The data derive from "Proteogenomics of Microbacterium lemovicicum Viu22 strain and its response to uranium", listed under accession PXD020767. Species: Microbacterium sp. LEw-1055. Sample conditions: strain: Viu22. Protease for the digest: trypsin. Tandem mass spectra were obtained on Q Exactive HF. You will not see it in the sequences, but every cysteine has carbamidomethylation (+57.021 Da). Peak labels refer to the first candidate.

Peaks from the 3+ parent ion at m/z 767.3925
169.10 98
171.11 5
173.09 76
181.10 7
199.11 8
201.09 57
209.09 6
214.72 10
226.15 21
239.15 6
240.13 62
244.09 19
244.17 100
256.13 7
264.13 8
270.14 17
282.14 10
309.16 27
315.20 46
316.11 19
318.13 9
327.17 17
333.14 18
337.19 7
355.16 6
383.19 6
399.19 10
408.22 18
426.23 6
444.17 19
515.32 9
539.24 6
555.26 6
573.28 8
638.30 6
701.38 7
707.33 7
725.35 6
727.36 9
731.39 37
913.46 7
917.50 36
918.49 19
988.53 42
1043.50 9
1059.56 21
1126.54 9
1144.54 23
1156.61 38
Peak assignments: 244.17 y2, 315.20 y3, 515.32 y5, 731.39 y7, 917.50 y9, 988.53 y10, 1059.56 y11, 1156.61 y12, 201.09 b2, 316.11 b3, 444.17 b4, 1043.50 b10, 1144.54 b11, 226.15 y2-H2O, 1126.54 b11-H2O, 173.09 a2, 169.10 int(PA), 171.11 int(VA), 181.10 int(PT-H2O), 199.11 int(PT), 240.13 int(PAA), 244.09 int(DQ), 270.14 int(ATP), 318.13 int(SET), 327.17 int(PAAS), 426.23 int(PAASV)
Suggested sequence: AEDQKPTTTATPAASVSETVAPK [99%]
Chemical formula: C97H162N26O38
Calculated monoisotopic mass: 2299.1543 Da
Mass error: +0.6 ppm
Matched intensity: 79%
Backbone bonds with an ion: 12 of 22
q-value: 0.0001
Precursor neutral mass: 2299.156 Da